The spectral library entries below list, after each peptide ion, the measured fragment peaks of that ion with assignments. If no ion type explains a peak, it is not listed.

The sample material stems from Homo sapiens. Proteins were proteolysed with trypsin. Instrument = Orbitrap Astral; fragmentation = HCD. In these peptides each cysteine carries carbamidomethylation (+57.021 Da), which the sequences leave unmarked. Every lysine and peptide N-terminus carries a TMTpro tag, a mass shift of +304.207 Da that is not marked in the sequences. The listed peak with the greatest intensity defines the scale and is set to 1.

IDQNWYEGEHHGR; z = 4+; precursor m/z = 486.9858
- 110.07 | 0.485 H immonium
- 136.08 | 0.522 Y immonium
- 159.09 | 1.000 W immonium
- 175.12 | 0.236 y1
- 232.14 | 0.513 y2
- 253.63 | 0.347 y4²⁺
- 305.22 | 0.404 cleaved tag
- 346.66 | 0.334 y6²⁺
- 369.20 | 0.578 y3
- 390.30 | 0.212 a1
- 402.18 | 0.424 y7-H2O²⁺
- 411.18 | 0.208 y7²⁺
- 418.30 | 0.762 b1
- 492.72 | 0.357 y8²⁺
- 506.26 | 0.438 y4
- 533.32 | 0.773 b2
- 577.24 | 0.155 y9-NH3²⁺
- 661.38 | 0.203 b3
- 692.32 | 0.426 y6
- 758.39 | 0.202 b4-NH3
- 775.43 | 0.386 b4
- 821.36 | 0.425 y7
- 984.43 | 0.304 y8
Match confidence: very high, 99%

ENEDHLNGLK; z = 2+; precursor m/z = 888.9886
- 110.07 | 0.227 H immonium
- 434.26 | 0.519 b1
- 451.32 | 0.827 y1
- 578.78 | 0.221 b7²⁺
- 621.42 | 0.137 y3
- 677.35 | 0.426 b3
- 735.47 | 0.437 y4
- 792.37 | 0.731 b4
- 929.42 | 1.000 b5
- 985.61 | 0.438 y6
- 1042.52 | 0.175 b6
- 1326.66 | 0.248 b9
Match confidence: very high, 99%